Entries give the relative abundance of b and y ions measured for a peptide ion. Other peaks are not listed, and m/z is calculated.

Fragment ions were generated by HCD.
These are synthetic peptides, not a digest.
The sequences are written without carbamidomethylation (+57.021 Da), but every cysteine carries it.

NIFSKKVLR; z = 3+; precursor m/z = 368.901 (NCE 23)
175.119 [11] <y1>
194.139 [4] <y3²⁺>
228.134 [59] <b2>
258.187 [7] <y4²⁺>
288.203 [26] <y2>
322.234 [20] <y5²⁺>
365.750 [67] <y6²⁺>
375.203 [4] <b3>
387.271 [50] <y3>
409.250 [2] <b7²⁺>
439.285 [1000] <y7²⁺>
465.792 [12] <b8²⁺>
495.827 [195] <y8²⁺>
515.366 [31] <y4>
643.461 [13] <y5>
730.493 [12] <y6>

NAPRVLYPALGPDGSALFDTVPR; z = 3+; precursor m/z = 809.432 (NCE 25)
175.119 [55] <y1>
186.087 [62] <b2>
272.172 [355] <y2>
371.240 [77] <y3>
407.732 [70] <b7²⁺>
456.259 [199] <b8²⁺>
472.288 [173] <y4>
491.777 [205] <b9²⁺>
548.319 [153] <b10²⁺>
576.830 [261] <b11²⁺>
587.315 [263] <y5>
625.356 [40] <b12²⁺>
637.822 [1000] <y12²⁺>
651.394 [163] <b6>
666.333 [708] <y13²⁺>
711.380 [117] <b14²⁺>
722.875 [285] <y14²⁺>
734.383 [538] <y6>
754.896 [143] <b15²⁺>
790.415 [140] <b16²⁺>
806.920 [250] <y16²⁺>
814.457 [666] <b7>
846.957 [92] <b17²⁺>
847.467 [552] <y7>
888.452 [50] <y17²⁺>
918.504 [341] <y8>
920.491 [75] <b18²⁺>
982.547 [612] <b9>
1005.536 [132] <y9>
1028.529 [59] <b20²⁺>
1062.558 [250] <y10>
1095.631 [595] <b10>
1152.652 [670] <b11>
1177.585 [134] <y11>
1274.638 [337] <y12>
1331.659 [306] <y13>

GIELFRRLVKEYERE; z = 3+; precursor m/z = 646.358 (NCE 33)
148.060 [442] <y1>
171.113 [590] <b2>
300.155 [370] <b3>
304.162 [511] <y2>
413.239 [63] <b4>
427.206 [131] <y6²⁺>
433.204 [83] <y3>
436.759 [495] <b7²⁺>
493.301 [81] <b8²⁺>
533.282 [60] <y8²⁺>
542.835 [131] <b9²⁺>
596.267 [538] <y4>
606.882 [278] <b10²⁺>
611.333 [300] <y9²⁺>
671.404 [423] <b11²⁺>
689.383 [88] <y10²⁺>
716.409 [103] <b6>
725.310 [486] <y5>
752.935 [123] <b12²⁺>
762.918 [113] <y11²⁺>
817.457 [1000] <b13²⁺>
819.460 [78] <y12²⁺>
853.405 [416] <y6>
883.981 [125] <y13²⁺>
952.473 [233] <y7>
1065.557 [165] <y8>